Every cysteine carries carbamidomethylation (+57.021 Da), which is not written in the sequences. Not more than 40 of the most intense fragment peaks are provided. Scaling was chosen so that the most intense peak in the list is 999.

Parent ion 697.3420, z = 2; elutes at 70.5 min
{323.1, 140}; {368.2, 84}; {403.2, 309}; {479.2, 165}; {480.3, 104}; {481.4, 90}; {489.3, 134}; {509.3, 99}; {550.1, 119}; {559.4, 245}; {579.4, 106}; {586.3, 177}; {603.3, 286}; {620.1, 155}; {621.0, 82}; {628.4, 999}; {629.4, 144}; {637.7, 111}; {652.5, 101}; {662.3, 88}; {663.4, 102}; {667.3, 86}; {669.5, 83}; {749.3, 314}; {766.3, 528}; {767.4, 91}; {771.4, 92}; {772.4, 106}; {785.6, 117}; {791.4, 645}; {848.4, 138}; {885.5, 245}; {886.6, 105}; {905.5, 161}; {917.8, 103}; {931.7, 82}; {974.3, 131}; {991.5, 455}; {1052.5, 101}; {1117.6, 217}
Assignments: 403.2 [y4], 489.3 [b4], 586.3 [b5-NH3], 603.3 [b5], 628.4 [y6], 629.4 [y6 isotope], 749.3 [b6-NH3], 766.3 [b6], 767.4 [b6 isotope], 791.4 [y7], 905.5 [y8], 974.3 [b8-NH3], 991.5 [b8], 1052.5 [y9]
Best candidate: NVQFNYPQPSVT
Estimated confidence: 0.90
PTMs: none
Theoretical neutral mass: 1392.6674 Da
Cleavages seen: 5 of 11
Neutral mass: 1392.669 Da
Residues the ladder does not order: N1-Q3, P7-Q8, P9-T12

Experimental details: Enzymatic digestion was performed using trypsin. Fragmentation was carried out by CID, with LTQ Orbitrap Velos as the instrument. Fragment tolerance: 0.5 m/z.